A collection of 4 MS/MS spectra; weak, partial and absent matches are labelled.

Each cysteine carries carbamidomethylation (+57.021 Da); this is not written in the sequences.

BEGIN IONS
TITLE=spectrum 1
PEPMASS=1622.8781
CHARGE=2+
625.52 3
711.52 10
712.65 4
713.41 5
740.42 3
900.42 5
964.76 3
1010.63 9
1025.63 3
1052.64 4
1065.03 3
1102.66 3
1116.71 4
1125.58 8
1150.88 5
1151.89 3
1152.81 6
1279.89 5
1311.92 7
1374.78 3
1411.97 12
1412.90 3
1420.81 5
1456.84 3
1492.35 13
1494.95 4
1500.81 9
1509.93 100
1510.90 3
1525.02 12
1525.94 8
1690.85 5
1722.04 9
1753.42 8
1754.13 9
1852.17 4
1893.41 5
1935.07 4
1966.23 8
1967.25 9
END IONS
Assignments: 711.52 y7, 1010.63 y10 +SLV, 1125.58 y11 +D, 1411.97 y14 +TNA, 1525.02 y15 +I, 1852.17 y18 +VLD, 1966.23 y19 +N, 1279.89 b13, 1935.07 b19, 964.76 b10-NH3, 712.65 y7 iso1, 1412.90 y14 iso1, 1525.94 y15 iso1, 1967.25 y19 iso1
Interpretation: NIPGVQVTTAQGLNVLDITNADSLVITEAAAK(+8) (highly likely)
Taxon: Staphylococcus aureus

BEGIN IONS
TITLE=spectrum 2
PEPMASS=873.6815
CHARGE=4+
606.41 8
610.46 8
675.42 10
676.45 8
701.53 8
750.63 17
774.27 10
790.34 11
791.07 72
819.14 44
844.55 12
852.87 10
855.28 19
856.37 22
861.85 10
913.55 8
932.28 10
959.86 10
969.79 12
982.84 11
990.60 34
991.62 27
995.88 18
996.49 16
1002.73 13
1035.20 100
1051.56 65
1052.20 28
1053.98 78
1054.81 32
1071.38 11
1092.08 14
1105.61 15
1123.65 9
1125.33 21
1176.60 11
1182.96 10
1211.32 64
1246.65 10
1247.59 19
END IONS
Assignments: 610.46 y6, 990.60 y10, 1123.65 y22++, 1246.65 b12
Interpretation: AQGLEIGAQNTYFEDNGAFTGETSPVALADLGVK(+8) (about even)

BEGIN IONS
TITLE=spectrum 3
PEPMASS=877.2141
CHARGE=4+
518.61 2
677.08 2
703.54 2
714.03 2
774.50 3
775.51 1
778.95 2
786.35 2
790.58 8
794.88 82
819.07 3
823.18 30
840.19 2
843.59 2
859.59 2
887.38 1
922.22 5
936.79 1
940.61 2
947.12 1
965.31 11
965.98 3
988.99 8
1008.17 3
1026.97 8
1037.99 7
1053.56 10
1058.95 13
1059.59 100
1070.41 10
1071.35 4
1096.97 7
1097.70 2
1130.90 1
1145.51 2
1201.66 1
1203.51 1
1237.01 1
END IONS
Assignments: 703.54 y6, 774.50 y7 +A, 1070.41 y21++, 714.03 y21+++, 988.99 y28+++, 1058.95 y30+++ +PN, 775.51 y7 iso1
Interpretation: FALPNAEVM(ox)IHQPLGGAQGQATEIEIAANHILK(+8) (highly likely)
Taxon: Staphylococcus aureus

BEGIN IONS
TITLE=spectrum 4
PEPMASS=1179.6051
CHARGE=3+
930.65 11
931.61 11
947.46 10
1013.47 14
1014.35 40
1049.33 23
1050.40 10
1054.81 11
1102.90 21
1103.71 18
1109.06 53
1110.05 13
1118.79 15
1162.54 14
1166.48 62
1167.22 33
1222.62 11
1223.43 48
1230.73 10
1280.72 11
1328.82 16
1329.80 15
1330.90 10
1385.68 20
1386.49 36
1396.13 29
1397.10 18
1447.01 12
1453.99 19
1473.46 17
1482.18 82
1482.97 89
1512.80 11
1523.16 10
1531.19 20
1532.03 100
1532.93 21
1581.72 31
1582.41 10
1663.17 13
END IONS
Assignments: 930.65 y8, 1230.73 y11 +QGD, 1013.47 y19++, 1049.33 y20++ +A, 1166.48 y22++ +PH, 1222.62 y23++ +L, 1396.13 y26++ +CAD, 1482.18 y28++ +GD, 1531.19 y29++ +V, 1512.80 y14-NH3
Interpretation: NVYVVGDCADLPHAPSAQLAEVQGDQIADVLK(+8)K(+8) (highly likely)
Taxon: Staphylococcus aureus

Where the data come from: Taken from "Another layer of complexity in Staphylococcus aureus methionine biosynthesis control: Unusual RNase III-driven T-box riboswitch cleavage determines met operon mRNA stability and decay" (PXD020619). Taxon: Staphylococcus aureus subsp. aureus str. Newman. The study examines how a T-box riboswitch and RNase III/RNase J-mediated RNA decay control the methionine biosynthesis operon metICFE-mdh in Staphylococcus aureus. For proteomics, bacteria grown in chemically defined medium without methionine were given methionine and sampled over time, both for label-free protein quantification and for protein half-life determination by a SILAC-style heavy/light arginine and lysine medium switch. Digestion of the proteins employed trypsin. Expect fragment mass errors of up to 0.5 m/z.